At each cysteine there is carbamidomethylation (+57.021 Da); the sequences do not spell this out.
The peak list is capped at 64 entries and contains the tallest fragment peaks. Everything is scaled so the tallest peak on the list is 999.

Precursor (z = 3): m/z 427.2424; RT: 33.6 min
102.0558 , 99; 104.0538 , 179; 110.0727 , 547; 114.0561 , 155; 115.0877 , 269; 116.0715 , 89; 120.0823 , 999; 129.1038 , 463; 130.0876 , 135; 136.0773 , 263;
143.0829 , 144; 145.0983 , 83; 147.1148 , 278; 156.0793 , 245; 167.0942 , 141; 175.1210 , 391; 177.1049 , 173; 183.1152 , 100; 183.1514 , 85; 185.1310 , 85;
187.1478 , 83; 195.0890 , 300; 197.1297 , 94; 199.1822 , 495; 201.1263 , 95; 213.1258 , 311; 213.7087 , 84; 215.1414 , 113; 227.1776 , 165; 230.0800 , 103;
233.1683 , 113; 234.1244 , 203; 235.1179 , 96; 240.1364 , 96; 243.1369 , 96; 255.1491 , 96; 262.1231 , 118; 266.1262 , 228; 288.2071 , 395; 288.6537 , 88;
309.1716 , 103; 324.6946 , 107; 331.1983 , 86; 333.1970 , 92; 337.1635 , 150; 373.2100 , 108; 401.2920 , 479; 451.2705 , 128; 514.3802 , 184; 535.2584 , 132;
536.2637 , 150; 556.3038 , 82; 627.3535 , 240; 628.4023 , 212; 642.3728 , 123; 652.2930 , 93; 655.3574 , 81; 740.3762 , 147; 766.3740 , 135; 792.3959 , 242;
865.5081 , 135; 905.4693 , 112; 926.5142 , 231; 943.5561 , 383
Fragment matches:
y1	175.1210
y2	288.2071
y3	401.2920
y4	514.3802
y8	943.5561
b2	143.0829
b4	337.1635
b7	652.2930
y8-NH3	926.5142
a2	115.0877
a4	309.1716
int. AGH	266.1262
Imm-M	104.0538
Imm-H	110.0727
First choice: AAGHPSMNLLLR (confident)
Modifications: none | Precursor mass error: +14.6 ppm | Cleavages seen: 7 of 11 | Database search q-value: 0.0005 | Protein match: Isocitrate dehydrogenase [NAD] subunit alpha, mitochondrial (IDH3A, P50213) | Position in protein: 104-115 | Protein's organism: Homo sapiens | Precursor neutral mass: 1278.705 Da | Cleavage: one end was not made by the enzyme

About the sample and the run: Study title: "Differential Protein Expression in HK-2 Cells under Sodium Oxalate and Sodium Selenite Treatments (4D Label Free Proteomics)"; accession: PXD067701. The biological material was derived from Homo sapiens. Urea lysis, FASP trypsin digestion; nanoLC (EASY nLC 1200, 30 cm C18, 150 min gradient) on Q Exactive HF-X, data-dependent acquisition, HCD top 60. Sample details: strain: HK-2; material: cells. The protease used was trypsin. Peptides were fragmented with HCD.